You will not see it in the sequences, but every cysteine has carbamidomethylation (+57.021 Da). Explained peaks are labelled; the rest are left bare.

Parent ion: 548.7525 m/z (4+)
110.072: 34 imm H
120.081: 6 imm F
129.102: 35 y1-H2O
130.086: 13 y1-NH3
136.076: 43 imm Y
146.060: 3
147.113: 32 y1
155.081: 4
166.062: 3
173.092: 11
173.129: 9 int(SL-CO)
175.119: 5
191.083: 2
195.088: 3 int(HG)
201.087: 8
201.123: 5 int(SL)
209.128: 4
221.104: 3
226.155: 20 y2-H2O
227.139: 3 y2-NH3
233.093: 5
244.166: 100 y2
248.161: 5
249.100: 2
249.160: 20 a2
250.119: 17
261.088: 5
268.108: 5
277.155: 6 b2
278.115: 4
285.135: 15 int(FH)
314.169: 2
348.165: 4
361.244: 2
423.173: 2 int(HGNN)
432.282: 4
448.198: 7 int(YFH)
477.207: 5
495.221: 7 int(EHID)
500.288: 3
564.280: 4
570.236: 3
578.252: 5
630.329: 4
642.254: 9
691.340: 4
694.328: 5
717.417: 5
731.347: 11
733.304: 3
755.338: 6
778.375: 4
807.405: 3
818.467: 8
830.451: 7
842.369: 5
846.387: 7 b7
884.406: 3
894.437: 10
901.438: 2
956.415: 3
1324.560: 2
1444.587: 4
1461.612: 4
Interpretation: IYFHGNNM(+15.99)NSLM(+15.99)EHIDPK (tentative, 60%)
Observed mass: 2190.981 Da

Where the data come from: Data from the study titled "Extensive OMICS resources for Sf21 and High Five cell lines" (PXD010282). Species listed for the study: Spodoptera frugiperda and Trichoplusia ni. Protein cleavage by trypsin. These are deconvoluted peaks, so an ion of higher charge, the precursor included, can appear at its 1+ m/z.